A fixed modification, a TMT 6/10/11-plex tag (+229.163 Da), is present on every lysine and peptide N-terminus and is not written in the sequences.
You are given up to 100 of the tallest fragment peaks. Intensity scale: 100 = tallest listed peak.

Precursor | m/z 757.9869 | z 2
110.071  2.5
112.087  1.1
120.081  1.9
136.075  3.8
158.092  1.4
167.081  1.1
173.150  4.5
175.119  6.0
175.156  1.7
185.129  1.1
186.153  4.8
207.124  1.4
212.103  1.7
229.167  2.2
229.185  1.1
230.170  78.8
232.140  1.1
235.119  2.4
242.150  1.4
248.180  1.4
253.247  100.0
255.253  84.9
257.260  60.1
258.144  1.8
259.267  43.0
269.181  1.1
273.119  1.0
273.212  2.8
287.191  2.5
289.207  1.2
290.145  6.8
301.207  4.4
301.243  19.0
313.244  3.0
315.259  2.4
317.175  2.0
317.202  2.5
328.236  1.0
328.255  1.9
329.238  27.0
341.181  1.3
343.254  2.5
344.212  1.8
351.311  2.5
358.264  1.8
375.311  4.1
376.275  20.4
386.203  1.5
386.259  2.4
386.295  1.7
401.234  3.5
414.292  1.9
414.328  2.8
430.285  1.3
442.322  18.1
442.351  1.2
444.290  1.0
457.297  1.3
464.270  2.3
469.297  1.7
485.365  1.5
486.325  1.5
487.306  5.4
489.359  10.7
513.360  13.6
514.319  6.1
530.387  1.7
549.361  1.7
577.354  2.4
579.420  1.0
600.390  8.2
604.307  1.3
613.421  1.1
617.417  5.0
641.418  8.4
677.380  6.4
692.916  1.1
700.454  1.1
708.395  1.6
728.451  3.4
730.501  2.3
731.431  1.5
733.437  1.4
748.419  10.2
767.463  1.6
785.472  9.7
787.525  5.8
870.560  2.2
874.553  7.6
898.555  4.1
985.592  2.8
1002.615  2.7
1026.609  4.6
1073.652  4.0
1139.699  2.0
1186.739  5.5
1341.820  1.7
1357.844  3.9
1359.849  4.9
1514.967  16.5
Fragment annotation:
376.28 y1 +K
489.36 y2 +L
617.42 y3 +Q
730.50 y4 +L
787.53 y5 +G
874.55 y6 +S
1002.62 y7 +Q
1073.65 y8 +A
1186.74 y9 +L
329.24 b1 +V
442.32 b2 +L
513.36 b3 +A
641.42 b4 +Q
728.45 b5 +S
785.47 b6 +G
898.56 b7 +L
1026.61 b8 +Q
1139.70 b9 +L
358.26 y1-H2O
600.39 y3-NH3
985.59 y7-NH3
767.46 b6-H2O
301.24 a1
414.33 a2
485.37 a3
613.42 a4
700.45 a5
870.56 a7
1514.97 precursor
258.14 internal SGL
273.12 internal QSG
386.20 internal QSGL
230.17 tag ion
Peptide call: VLAQSGLQLK
Match probability: 99%
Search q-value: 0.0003; Protein's organism: Pisum sativum; Neutral mass: 1513.959 Da; Order not fixed by the main ion series: none

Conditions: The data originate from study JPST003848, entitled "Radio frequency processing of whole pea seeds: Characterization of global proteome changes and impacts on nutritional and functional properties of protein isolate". Sample organism: Lathyrus oleraceus subsp. oleraceus. Sample conditions: material: seed protein isolate. Proteolysis: trypsin. The mass spectrometer used for acquisition was Q Exactive.